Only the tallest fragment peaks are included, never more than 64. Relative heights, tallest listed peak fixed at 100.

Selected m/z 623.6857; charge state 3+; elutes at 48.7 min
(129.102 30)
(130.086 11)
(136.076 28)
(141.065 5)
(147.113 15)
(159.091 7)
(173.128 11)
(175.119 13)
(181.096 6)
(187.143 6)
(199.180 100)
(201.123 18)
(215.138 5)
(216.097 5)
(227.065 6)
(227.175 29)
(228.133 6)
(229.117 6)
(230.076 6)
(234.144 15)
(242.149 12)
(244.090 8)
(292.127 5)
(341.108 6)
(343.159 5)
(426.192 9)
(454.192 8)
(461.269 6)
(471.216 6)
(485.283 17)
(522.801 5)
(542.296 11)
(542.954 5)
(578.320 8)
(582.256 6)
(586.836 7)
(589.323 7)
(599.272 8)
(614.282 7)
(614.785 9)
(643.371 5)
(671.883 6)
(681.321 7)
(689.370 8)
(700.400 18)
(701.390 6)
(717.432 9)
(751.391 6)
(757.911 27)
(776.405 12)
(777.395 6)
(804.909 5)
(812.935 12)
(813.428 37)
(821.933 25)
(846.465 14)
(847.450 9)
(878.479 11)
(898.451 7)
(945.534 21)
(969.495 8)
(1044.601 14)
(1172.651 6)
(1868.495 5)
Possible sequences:
#1 ILQDGGLQVVEKQNLSK (near certain)
PTMs: none
Calculated mass: 1868.0367 Da
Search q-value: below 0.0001
From protein: D-3-phosphoglycerate dehydrogenase (PHGDH, O43175)
Residues: 22-38
Precursor neutral mass: 1868.035 Da
Explained peaks: [(129.102, "y1-18"), (130.086, "y1-17"), (147.113, "y1"), (173.128, "internal LS-28"), (199.180, "a2"), (201.123, "internal LS"), (216.097, "internal QD-28"), (227.175, "b2"), (228.133, "internal QV"), (229.117, "internal VE"), (230.076, "internal DGG"), (234.144, "y2"), (242.149, "internal LQ"), (244.090, "internal QD"), (343.159, "internal DGGL"), (461.269, "y4"), (522.801, "y9^2+"), (578.320, "y10-17^2+"), (586.836, "y10^2+"), (589.323, "y5"), (643.371, "y11^2+"), (671.883, "y12^2+"), (700.400, "y13^2+"), (717.432, "y6"), (757.911, "y14^2+"), (812.935, "y15-18^2+"), (813.428, "y15-17^2+"), (821.933, "y15^2+"), (846.465, "y7"), (878.479, "y16^2+"), (945.534, "y8"), (1044.601, "y9"), (1172.651, "y10")]

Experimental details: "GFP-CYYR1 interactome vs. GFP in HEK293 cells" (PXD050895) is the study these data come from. Taxonomy: Homo sapiens. Experimental condition: strain: HEK293; material: cell lysate; extract: GFP-Trap affinity pull-down. Cleaved with trypsin. Spectra from Q Exactive HF-X, fragmentation method HCD.